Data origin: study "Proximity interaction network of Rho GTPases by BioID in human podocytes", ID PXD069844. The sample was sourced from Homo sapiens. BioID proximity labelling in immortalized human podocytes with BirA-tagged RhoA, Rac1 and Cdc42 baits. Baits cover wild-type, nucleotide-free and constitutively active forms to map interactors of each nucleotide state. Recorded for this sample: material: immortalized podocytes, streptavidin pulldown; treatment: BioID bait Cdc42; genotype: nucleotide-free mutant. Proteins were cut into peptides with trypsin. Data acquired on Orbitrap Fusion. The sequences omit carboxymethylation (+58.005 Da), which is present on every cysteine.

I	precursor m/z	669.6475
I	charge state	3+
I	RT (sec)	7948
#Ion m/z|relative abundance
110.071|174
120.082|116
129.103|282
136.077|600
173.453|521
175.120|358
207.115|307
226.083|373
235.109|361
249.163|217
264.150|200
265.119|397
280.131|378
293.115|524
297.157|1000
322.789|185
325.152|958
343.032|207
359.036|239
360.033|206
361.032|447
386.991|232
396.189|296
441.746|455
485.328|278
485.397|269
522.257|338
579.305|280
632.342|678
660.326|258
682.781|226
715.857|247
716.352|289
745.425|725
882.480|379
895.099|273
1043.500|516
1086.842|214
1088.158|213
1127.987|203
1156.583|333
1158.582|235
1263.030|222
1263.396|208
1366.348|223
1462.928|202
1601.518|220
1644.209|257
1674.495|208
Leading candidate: [Gln->pyro-Glu]-QNVAYEYLCHLEEAKR
How sure: near certain
Calculated monoisotopic mass: 2005.9204 Da | Mass error: +0.1 ppm | Explained intensity: 55% | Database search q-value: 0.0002 | Source protein: Ras GTPase-activating-like protein IQGAP1 (IQGAP1, P46940)
Explained peaks: {"y1": 175.120, "y5": 632.342, "y6": 745.425, "y7": 882.480, "y7^2": 441.746, "y8": 1043.500, "y8^2": 522.257, "y9": 1156.583, "y10^2": 660.326, "b2": 226.083, "b3": 325.152, "b4": 396.189, "a3": 297.157, "internal AY-CO": 207.115, "internal AY": 235.109, "internal YE-CO": 265.119, "internal YE": 293.115, "H immonium": 110.071, "Y immonium": 136.077}